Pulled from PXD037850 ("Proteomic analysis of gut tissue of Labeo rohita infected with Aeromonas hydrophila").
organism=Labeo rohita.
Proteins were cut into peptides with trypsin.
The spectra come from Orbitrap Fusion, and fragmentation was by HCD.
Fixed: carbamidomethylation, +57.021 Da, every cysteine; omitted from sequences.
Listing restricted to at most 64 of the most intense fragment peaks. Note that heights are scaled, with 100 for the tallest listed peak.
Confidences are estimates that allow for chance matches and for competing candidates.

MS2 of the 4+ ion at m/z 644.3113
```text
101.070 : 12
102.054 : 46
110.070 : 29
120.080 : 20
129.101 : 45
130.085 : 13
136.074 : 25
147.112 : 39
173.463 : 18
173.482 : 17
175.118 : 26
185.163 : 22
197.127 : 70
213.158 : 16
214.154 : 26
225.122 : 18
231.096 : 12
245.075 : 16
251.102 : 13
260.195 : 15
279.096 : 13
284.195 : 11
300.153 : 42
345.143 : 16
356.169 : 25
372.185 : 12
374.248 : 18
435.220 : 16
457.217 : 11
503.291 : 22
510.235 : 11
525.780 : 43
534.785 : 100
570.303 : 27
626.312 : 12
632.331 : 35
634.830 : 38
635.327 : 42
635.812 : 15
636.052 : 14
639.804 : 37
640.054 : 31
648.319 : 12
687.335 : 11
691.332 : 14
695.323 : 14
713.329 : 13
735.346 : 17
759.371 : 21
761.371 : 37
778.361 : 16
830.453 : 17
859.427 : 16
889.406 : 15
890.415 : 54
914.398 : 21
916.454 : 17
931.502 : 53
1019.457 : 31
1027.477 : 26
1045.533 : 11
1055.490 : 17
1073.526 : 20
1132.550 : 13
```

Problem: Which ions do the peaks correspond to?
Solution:
| m/z | ion |
|---|---|
| 890.415 | y7 |
| 102.054 | E immonium |
| 761.371 | y6 |
| 639.804 | parent-H2O(4+) |
| 632.331 | y5 |
| 640.054 | parent-NH3(4+) |
| 1019.457 | y8 |
| 214.154 | a2 |
| 175.118 | y1 |
| 503.291 | y4 |
| 759.371 | y12(2+) |
| 374.248 | y3 |
| 225.122 | b2-NH3 |
| 735.346 | y18(3+) |
| 916.454 | y15(2+) |
| 859.427 | y14(2+) |
| 778.361 | y19(3+) |
| 695.323 | y11(2+) |
| 1132.550 | y9 |
| 713.329 | b12-NH3(2+) |
| 372.185 | y6-H2O(2+) |
| 101.070 | a1 |
| 510.235 | y8(2+) |

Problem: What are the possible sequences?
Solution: QLEDEQNSLKEQLEEEEEAKR
Confidence: 99%
Another precursor seems to contribute: FAHTNVEDLLK, charge 2, m/z 643.84; its peaks: y1 147.112, y2 260.195, b3 356.169, b4 457.217, y7 830.453, b8 914.398, y8 931.502, b9 1027.477